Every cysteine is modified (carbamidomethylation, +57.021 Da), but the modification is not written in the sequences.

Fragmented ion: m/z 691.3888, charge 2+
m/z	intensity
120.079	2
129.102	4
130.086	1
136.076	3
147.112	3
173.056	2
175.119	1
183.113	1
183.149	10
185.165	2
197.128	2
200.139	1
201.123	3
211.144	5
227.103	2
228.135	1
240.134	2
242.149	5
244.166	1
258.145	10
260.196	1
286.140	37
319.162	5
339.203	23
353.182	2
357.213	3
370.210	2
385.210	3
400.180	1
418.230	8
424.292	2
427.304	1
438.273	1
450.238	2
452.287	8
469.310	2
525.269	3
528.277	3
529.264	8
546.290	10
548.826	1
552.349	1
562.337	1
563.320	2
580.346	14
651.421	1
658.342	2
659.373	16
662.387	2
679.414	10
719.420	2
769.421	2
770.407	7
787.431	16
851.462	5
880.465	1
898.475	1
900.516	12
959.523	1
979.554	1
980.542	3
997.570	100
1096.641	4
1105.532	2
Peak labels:
- 147.112: y(1) +K
- 319.162: y(3) +GD
- 418.230: y(4) +V
- 546.290: y(5) +Q
- 659.373: y(6) +I
- 787.431: y(7) +Q
- 900.516: y(8) +L
- 997.570: y(9) +P
- 1096.641: y(10) +V
- 548.826: y(10)(2+)
- 173.056: b(2) +GD
- 286.140: b(3) +I
- 385.210: b(4) +V
- 129.102: y(1)-18
- 130.086: y(1)-17
- 528.277: y(5)-18
- 529.264: y(5)-17
- 769.421: y(7)-18
- 770.407: y(7)-17
- 979.554: y(9)-18
- 980.542: y(9)-17
- 258.145: a(3)
- 357.213: a(4)
- 183.149: int. PL-28
- 197.128: int. VP
- 200.139: int. QV-28
- 211.144: int. PL
- 228.135: int. QV
- 242.149: int. LQ
- 339.203: int. PLQ
- 370.210: int. QIQ
- 438.273: int. VPLQ
- 452.287: int. PLQI
- 580.346: int. PLQIQ
- 679.414: int. PLQIQV
Best hit: GDIVPLQIQVGDK, 99%
Modifications: none
Formula: C61H104N16O20
Calculated monoisotopic mass: 1380.7613 Da
Explained intensity: 87%
Backbone bonds with an ion: 10 of 12
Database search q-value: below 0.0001
Precursor neutral mass: 1380.763 Da
Stretches of unproven order: G1-D2, G11-D12

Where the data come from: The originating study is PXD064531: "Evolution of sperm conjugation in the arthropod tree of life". The sample: organism: Cuerna striata; material: spermatostyles (pooled from several males); extract: SDS-PAGE gel slice, in-gel tryptic digest; fraction: gel slice 2. Protease used: trypsin. Instrument for these spectra: Orbitrap Fusion Lumos.